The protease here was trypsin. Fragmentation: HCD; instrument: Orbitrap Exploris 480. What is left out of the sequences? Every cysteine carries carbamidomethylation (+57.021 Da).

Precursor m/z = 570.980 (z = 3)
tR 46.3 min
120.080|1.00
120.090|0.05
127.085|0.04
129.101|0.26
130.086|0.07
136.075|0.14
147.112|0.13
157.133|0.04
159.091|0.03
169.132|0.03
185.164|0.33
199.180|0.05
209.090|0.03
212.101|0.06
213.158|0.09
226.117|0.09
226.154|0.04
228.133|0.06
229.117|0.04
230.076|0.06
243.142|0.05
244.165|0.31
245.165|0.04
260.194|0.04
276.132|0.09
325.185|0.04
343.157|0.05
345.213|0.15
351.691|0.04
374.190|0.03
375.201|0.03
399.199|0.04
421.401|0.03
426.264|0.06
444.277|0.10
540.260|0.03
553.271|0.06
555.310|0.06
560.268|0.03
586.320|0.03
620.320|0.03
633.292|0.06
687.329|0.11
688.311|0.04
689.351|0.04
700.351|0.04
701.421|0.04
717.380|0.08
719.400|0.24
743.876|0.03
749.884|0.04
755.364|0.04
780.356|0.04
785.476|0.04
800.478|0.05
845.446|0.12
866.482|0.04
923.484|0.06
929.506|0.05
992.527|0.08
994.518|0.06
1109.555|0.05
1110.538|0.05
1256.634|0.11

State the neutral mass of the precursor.
The m/z less the proton mass (1.00728), all multiplied by 3, is 1709.918 Da.

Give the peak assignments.
- y1 +K, 147.112
- y2 +P, 244.165
- y3 +T, 345.213
- y4 +V, 444.277
- y6 +FQ, 719.400
- y7 +F, 866.482
- y8 +G, 923.484
- y9 +A, 994.518
- y10 +D, 1109.555
- y11 +F, 1256.634
- y13^2+ +NK, 749.884
- b2 +VL, 213.158
- b6, 717.380
- b8 +AG, 845.446
- b9 +F, 992.527
- y1-H2O, 129.101
- y1-NH3, 130.086
- y2-H2O, 226.154
- y4-H2O, 426.264
- y5-NH3, 555.310
- y6-NH3^2+, 351.691
- b6-NH3, 700.351
- a2, 185.164
- internal LN, 228.133
- internal NK, 243.142
- internal FQ, 276.132
- internal FQV, 375.201
- F immonium, 120.080

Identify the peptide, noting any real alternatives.
VLNKFDAGFFQVTPK
Posterior probability: 0.99